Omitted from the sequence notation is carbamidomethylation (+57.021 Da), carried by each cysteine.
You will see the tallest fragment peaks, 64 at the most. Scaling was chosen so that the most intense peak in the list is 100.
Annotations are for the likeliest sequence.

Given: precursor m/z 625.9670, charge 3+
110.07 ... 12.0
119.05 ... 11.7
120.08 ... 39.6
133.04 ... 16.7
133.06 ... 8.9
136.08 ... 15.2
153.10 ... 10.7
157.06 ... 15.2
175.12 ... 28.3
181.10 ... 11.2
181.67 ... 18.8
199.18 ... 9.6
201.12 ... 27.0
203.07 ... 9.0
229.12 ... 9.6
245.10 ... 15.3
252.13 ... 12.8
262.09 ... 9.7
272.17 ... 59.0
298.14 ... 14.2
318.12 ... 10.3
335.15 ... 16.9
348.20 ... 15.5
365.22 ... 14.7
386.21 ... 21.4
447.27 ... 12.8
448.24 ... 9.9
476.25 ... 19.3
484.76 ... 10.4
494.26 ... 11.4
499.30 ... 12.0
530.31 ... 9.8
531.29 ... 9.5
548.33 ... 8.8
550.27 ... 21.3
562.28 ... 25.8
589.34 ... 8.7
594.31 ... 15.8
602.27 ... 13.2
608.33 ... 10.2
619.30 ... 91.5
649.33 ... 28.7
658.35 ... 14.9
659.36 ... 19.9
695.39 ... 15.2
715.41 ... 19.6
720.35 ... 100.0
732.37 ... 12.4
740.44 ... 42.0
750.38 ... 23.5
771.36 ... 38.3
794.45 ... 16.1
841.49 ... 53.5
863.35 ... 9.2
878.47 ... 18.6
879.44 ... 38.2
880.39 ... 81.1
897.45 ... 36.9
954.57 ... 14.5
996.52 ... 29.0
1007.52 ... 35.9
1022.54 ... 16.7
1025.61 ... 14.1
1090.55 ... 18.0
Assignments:
  110.07 Imm-H
  120.08 Imm-F
  133.04 Imm-C(cam)
  175.12 y1
  201.12 VT internal
  203.07 b2
  262.09 CT internal
  318.12 y2-NH3
  335.15 y2
  348.20 PLH internal
  447.27 PLHV internal
  448.24 y3
  550.27 b5
  562.28 y4
  602.27 y5-NH3
  619.30 y5
  649.33 b6
  695.39 PLHVTF internal
  720.35 y6
  732.37 b7-H2O
  750.38 b7
  863.35 y7-NH3
  879.44 b8-H2O
  880.39 y7
  897.45 b8
  996.52 b9
Proposed peptide: SDPLHVTFVCTGNICR
Probability correct: 99%
Theoretical neutral mass: 1874.8767 Da
Error: +1.3 ppm
Intensity explained: 52%
Bonds covered: 12 of 15
Source protein: Low molecular weight protein-tyrosine phosphatase A (ptpA, P9WIA1)
Location: 2-17
Species: Mycobacterium tuberculosis
Measured neutral mass: 1874.879 Da
Order taken from the database: S1-D2, P3-H5
Another precursor seems to contribute: EPALTLQLPNR [z=2] - b3 298.14, y3 386.21, y4 499.30, y6 740.44, y7 841.49, y8 954.57, y9 1025.61

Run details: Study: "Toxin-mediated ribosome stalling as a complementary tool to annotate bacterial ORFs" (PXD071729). In terms of species, the sample is from Mycobacterium tuberculosis H37Rv. The proteins were cleaved with trypsin. Acquisition was done on Orbitrap Eclipse.